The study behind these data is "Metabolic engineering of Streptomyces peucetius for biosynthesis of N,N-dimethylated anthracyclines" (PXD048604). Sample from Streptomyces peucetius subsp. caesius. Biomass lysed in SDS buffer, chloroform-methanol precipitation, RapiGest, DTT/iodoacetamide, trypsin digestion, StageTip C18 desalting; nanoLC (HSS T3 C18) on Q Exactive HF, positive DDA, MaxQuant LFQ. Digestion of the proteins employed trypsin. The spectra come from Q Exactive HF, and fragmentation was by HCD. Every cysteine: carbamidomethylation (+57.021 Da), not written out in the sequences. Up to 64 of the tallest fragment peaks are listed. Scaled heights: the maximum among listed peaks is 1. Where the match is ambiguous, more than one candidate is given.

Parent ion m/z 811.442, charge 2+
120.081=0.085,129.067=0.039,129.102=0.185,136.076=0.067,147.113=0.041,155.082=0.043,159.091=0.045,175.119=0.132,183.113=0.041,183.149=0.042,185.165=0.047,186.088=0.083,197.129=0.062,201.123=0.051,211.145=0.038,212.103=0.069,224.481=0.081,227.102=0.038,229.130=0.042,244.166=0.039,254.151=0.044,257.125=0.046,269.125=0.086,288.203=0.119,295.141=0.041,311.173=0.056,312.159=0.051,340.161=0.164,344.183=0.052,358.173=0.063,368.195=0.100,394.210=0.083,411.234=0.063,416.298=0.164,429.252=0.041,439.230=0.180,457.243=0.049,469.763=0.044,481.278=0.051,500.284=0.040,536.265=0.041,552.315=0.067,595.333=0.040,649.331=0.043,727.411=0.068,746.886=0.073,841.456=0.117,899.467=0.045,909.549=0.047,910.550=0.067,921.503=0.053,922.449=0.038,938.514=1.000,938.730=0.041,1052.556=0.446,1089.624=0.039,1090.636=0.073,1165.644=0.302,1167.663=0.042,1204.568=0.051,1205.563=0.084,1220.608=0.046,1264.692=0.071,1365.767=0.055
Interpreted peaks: [(129.07, "b2"), (183.11, "internal TV-H2O"), (186.09, "b3"), (201.12, "internal TV"), (212.10, "internal NP"), (227.10, "internal PE"), (229.13, "a4"), (257.13, "b4"), (340.16, "b5-H2O"), (344.18, "y3"), (358.17, "b5"), (439.23, "b6-H2O"), (457.24, "b6"), (469.76, "y8++"), (500.28, "y4"), (552.32, "b7-H2O"), (841.46, "y7"), (938.51, "y8"), (1052.56, "y9"), (1165.64, "y10"), (1365.77, "y12")]
Proposed sequence: AGGATVLNPPMLRPEV, firm
PTMs: none; Theoretical neutral mass: 1620.8658 Da; Matched intensity: 52%; Bond coverage: 10 of 15; Protein match: NUDIX hydrolase (OGH68_27780, A0ABY6IGS0)